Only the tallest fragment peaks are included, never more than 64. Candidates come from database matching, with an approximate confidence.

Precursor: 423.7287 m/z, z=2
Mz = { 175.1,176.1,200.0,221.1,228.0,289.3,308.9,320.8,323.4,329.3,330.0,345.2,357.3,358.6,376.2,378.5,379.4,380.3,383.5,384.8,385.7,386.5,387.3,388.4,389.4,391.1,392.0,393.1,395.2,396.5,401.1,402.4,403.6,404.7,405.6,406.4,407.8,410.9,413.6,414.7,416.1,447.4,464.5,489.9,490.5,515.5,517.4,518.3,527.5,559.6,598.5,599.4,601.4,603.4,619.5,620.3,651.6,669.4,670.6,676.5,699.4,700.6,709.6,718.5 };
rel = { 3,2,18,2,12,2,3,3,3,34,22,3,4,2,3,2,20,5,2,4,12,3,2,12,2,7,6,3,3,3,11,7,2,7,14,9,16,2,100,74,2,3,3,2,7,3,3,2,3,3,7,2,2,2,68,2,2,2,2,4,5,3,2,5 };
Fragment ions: 200.0 a2+, 228.0 b2+, 329.3 a3+, 357.3 b3+, 490.5 y4+, 603.4 b5+, 619.5 y5+, 620.3 y5+ isotope, 718.5 y6+
Leading candidate: (cam)-AVEVM(ox)PK (65%) or another sequence or form (35%)
Precursor neutral mass: 845.443 Da

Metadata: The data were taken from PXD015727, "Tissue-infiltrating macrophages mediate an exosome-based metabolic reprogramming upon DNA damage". The sample analysed here came from Mus musculus. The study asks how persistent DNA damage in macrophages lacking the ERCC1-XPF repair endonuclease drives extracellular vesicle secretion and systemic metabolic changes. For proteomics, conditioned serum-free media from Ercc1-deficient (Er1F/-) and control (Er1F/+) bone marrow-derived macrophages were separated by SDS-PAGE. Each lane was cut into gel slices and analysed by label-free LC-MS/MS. Sample conditions: run type: fraction series; material: bone marrow-derived macrophage conditioned medium; medium: serum-free medium; time: 24 hours culture; extract: SDS-PAGE gel slices, in-gel trypsin digest. Protein cleavage by trypsin. MS/MS acquired on LTQ Orbitrap. Low-resolution MS/MS; allow 0.5 m/z on fragment masses.